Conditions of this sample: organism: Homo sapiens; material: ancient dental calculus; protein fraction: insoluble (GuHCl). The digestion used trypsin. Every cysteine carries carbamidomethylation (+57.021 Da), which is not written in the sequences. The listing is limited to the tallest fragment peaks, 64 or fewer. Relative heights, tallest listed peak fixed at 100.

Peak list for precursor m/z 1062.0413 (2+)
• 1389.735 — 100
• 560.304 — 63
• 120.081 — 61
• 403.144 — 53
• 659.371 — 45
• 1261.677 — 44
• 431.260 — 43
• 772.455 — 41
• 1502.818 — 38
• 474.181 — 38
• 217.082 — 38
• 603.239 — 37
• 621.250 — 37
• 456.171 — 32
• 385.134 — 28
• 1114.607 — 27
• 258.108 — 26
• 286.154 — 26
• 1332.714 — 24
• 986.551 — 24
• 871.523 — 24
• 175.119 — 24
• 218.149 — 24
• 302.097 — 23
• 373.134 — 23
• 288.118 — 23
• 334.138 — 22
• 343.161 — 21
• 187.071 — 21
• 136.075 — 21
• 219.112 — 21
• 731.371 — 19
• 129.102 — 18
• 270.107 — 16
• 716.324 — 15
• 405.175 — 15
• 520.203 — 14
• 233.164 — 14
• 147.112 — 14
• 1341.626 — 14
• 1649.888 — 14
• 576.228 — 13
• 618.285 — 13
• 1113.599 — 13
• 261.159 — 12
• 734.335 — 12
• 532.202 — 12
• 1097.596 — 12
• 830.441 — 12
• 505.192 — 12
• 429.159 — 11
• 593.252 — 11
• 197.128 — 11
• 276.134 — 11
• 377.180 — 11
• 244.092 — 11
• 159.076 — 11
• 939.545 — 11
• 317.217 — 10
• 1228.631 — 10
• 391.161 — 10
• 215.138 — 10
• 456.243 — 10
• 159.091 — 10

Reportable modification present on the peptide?
No, none to report.

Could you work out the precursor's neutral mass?
Neutral mass: 2122.068 Da; formula: (m/z − 1.00728) × 2.

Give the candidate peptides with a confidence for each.
  TDADAFLGAFQDVLVENVAK - confident, 99%

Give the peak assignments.
120.081 [Imm-F] | 129.102 [y1-H2O] | 147.112 [y1] | 159.076 [int. DA-CO] | 187.071 [int. DA] | 217.082 [b2] | 218.149 [y2] | 219.112 [int. AF] | 233.164 [int. FL-CO] | 244.092 [int. QD] | 258.108 [int. ADA] | 261.159 [int. FL] | 270.107 [b3-H2O] | 276.134 [int. FQ] | 288.118 [b3] | 302.097 [int. DAD] | 317.217 [y3] | 334.138 [int. DAF] | 343.161 [int. QDV] | 373.134 [int. DADA] | 385.134 [b4-H2O] | 391.161 [int. FQD] | 403.144 [b4] | 405.175 [int. ADAF] | 431.260 [y4] | 456.171 [b5-H2O] | 456.243 [int. QDVL] | 474.181 [b5] | 560.304 [y5] | 593.252 [a6] | 603.239 [b6-H2O] | 621.250 [b6] | 659.371 [y6] | 716.324 [b7-H2O] | 734.335 [b7] | 772.455 [y7] | 871.523 [y8] | 986.551 [y9] | 1114.607 [y10] | 1261.677 [y11] | 1332.714 [y12] | 1389.735 [y13] | 1502.818 [y14] | 1649.888 [y15]

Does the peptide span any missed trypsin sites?
Zero missed sites.

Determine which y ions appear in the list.
y1, y2, y3, y4, y5, y6, y7, y8, y9, y10, y11, y12, y13, y14 and y15.